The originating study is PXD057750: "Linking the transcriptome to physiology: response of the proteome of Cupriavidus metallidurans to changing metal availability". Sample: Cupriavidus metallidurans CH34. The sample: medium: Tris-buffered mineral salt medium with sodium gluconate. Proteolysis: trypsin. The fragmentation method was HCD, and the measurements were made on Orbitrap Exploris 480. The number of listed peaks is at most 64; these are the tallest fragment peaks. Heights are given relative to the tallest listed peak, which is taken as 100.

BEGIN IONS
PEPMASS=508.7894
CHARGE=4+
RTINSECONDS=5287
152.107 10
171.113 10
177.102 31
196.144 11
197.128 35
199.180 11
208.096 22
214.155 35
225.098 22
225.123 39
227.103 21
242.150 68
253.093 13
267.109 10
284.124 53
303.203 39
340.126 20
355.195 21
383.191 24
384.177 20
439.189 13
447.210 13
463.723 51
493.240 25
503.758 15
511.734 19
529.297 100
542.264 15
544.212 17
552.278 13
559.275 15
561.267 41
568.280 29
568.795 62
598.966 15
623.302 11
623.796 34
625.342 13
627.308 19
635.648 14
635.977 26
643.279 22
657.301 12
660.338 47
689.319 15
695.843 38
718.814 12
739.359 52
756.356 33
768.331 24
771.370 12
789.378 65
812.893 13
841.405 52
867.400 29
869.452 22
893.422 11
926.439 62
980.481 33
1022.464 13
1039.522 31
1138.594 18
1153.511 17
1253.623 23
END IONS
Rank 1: unassigned
Neutral mass: 2031.128 Da